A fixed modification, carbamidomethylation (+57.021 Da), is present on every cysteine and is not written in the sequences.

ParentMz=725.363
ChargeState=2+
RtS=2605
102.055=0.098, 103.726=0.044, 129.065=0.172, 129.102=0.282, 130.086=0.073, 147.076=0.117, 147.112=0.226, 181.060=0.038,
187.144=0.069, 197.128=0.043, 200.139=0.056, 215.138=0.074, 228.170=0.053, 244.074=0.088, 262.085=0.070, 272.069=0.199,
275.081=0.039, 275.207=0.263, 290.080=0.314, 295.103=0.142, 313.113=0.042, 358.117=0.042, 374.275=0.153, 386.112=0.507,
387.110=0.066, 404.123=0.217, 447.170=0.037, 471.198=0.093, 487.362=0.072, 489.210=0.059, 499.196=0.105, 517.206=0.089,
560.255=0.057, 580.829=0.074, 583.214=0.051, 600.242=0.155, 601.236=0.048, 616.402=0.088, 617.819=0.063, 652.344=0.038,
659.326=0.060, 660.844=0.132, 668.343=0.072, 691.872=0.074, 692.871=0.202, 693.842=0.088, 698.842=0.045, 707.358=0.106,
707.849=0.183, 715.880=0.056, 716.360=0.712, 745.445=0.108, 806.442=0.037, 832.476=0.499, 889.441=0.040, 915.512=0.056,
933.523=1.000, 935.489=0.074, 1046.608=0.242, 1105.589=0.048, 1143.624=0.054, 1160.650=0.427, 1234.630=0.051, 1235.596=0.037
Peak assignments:
| m/z | ion |
|---|---|
| 102.06 | a1+ |
| 129.10 | y1-H2O+ |
| 130.09 | y1-NH3+ |
| 147.11 | y1+ |
| 187.14 | int(LT-CO) |
| 197.13 | int(LT-H2O) |
| 215.14 | int(LT) |
| 228.17 | int(VK) |
| 262.09 | a2+ |
| 272.07 | b2-H2O+ |
| 275.08 | int(CN) |
| 275.21 | y2+ |
| 290.08 | b2+ |
| 374.28 | y3+ |
| 386.11 | b3-H2O+ |
| 404.12 | b3+ |
| 447.17 | int(TSEE) |
| 487.36 | y4+ |
| 489.21 | a4+ |
| 499.20 | b4-H2O+ |
| 517.21 | b4+ |
| 580.83 | y10++ |
| 600.24 | b5-H2O+ |
| 616.40 | y5+ |
| 660.84 | y11++ |
| 716.36 | precursor-H2O++ |
| 745.45 | y6+ |
| 832.48 | y7+ |
| 915.51 | y8-H2O+ |
| 933.52 | y8+ |
| 1046.61 | y9+ |
| 1143.62 | y10-NH3+ |
| 1160.65 | y10+ |
Putative peptide: ECNLTSEEIVKK
Chance of being right: 0.99
Elemental formula: C60H104N16O23S | Calculated monoisotopic mass: 1448.7181 Da | Share of listed intensity explained: 74% | Cleavages seen: 11 of 11 | Measured neutral mass: 1448.711 Da

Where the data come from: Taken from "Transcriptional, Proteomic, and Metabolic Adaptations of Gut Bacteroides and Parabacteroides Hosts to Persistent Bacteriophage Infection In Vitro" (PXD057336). Pellets and lyophilized supernatants were lysed in SDS/TEAB, reduced with DTT, alkylated with IAA and trypsin-digested on S-Trap columns. 1D nanoLC-MS/MS ran on a 75 cm C18 column with a 140 min gradient on an Orbitrap Exploris 480, top-15 DDA. Protease: trypsin. Data were collected with HCD fragmentation on Orbitrap Exploris 480.